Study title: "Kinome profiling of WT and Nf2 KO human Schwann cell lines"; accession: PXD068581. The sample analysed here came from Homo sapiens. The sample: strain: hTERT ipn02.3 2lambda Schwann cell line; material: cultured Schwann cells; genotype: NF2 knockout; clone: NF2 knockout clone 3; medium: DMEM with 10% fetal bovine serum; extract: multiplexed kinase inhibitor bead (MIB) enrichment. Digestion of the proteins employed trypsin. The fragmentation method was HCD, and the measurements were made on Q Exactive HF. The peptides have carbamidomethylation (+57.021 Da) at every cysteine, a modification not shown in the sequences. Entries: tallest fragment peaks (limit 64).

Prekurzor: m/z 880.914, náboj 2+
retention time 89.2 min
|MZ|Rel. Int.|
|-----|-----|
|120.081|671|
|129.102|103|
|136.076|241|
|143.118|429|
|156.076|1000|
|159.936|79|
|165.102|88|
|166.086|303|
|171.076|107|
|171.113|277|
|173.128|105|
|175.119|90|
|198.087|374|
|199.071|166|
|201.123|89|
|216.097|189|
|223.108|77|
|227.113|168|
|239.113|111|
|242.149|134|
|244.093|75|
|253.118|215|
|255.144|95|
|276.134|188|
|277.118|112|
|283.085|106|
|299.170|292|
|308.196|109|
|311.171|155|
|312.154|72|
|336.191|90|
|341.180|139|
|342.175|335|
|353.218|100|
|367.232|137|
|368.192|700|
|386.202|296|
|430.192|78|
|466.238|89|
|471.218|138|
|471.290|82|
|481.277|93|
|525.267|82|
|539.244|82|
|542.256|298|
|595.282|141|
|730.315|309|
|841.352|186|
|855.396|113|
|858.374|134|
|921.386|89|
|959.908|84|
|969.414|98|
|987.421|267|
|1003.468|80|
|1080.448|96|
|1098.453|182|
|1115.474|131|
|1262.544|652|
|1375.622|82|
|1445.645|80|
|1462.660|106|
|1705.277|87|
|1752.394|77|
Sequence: GLQSIFQEQGMAESVH
Posterior probability: 0.99
Modified residues: none | Chemical formula: C75H117N21O26S | Share of listed intensity explained: 66% | From protein: Spermine synthase (SMS, P52788) | Position in protein: 25-40 | Organism: Homo sapiens | Peptide ends: one end was not made by the enzyme
Interpreted peaks: 120.081 (immonium F), 143.118 (a2), 156.076 (y1), 171.113 (b2), 173.128 (internal SI-CO), 198.087 (internal QS-H2O), 201.123 (internal SI), 216.097 (internal QS), 242.149 (internal LQ), 255.144 (y2), 276.134 (internal FQ), 299.170 (b3), 342.175 (y3), 368.192 (b4-H2O), 386.202 (b4), 471.218 (y4), 481.277 (b5-H2O), 542.256 (y5), 730.315 (y7), 841.352 (y8-NH3), 858.374 (y8), 969.414 (y9-H2O), 987.421 (y9), 1098.453 (y10-NH3), 1115.474 (y10), 1262.544 (y11), 1375.622 (y12), 1462.660 (y13)